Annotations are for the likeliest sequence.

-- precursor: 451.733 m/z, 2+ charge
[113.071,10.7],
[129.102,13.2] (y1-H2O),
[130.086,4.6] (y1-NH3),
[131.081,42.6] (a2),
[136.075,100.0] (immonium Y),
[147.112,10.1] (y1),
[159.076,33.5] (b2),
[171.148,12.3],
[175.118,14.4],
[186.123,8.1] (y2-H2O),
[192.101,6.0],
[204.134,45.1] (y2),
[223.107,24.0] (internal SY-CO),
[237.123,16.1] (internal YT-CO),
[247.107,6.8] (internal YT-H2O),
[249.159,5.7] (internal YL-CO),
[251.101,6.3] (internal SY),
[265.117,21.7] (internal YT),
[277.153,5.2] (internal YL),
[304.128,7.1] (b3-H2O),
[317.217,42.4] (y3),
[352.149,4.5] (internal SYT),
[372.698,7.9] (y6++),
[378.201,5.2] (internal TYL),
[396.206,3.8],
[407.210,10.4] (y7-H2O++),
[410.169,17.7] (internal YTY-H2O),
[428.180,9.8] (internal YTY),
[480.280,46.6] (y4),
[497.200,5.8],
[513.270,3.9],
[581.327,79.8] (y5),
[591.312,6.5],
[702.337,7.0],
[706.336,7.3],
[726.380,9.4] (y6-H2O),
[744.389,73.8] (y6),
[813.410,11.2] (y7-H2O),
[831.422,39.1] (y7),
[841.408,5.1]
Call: ASYTYLGK
Estimated probability: 99%
Runners-up: none in contention
Mods: none
Calculated monoisotopic mass: 901.4545 Da
Explained intensity: 90%
Species: Homo sapiens
Observed mass: 901.451 Da

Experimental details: Source species: Homo sapiens. Spectra were acquired by HCD fragmentation.